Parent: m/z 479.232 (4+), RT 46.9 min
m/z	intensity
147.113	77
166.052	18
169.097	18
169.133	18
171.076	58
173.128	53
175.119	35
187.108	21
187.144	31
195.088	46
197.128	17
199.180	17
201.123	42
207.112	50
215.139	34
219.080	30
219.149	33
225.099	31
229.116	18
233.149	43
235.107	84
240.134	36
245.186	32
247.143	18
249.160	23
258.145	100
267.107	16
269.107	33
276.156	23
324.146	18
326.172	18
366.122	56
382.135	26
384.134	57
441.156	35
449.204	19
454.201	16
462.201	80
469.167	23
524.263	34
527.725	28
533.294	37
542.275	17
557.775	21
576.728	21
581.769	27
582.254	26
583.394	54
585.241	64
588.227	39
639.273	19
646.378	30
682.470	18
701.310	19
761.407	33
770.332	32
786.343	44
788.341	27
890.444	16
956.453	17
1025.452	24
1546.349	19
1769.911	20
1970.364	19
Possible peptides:
1) VDMHGFLSHEDLGSIEK [strong]
Formula: C83H128N22O28S
Intensity explained: 17%
Source protein: Uncharacterized protein (MMYC01_203281, A0A175WA78)
Position in protein: 76-92
Measured neutral mass: 1912.899 Da
Order not fixed by the main ion series: V1-L7, S8-H9, G13-I15
Fragment annotation: 147.11 is y1 | 276.16 is y2 | 533.29 is y5 | 646.38 is y6 | 761.41 is y7 | 890.44 is y8 | 557.78 is y10(2+) | 258.15 is y2-H2O | 187.11 is a2

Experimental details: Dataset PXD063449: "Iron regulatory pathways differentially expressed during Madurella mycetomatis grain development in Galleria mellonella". Sample from Madurella mycetomatis. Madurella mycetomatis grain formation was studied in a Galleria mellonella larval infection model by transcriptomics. Experimental condition: strain: MM55; material: mycelia; treatment: iron limitation; time: 7 days; medium: iron-deplete yeast nitrogen base with glucose and glutamine, pH 6.5; extract: SDS lysate, FASP tryptic digest. The digest was prepared with trypsin. Fragmentation by HCD; spectra measured on Q Exactive.